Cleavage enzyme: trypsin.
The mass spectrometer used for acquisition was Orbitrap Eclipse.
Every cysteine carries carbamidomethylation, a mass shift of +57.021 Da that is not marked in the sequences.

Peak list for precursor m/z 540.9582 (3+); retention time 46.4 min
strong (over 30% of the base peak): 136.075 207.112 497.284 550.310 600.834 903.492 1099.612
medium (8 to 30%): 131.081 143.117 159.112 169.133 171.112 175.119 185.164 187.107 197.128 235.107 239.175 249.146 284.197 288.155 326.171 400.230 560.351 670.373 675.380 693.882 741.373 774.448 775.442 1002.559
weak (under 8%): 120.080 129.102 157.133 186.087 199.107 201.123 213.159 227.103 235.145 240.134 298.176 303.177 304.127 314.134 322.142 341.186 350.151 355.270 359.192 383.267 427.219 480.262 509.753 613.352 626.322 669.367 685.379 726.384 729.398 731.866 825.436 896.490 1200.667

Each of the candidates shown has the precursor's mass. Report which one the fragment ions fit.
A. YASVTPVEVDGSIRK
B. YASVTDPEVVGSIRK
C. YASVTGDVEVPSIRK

A, which is YASVTPVEVDGSIRK. b and y ions that find a matching peak: 13 for A, 9 for B and 8 for C.

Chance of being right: 0.99
Marked peaks:
129.102 y1-H2O
136.075 imm(Y)
159.112 int SV-CO
169.133 int PV-CO
171.112 int TP-CO
187.107 int SV
197.128 int PV
199.107 int TP
201.123 int VT
207.112 a2
235.107 b2
288.155 int SVT
298.176 int VTP
304.127 b3-H2O
322.142 b3
326.171 int PVE
359.192 int ASVT
427.219 int TPVE
550.310 y10++
560.351 y5
600.834 y11++
675.380 y6
693.882 y13++
729.398 y14++
774.448 y7
903.492 y8
1002.559 y9
1099.612 y10
1200.667 y11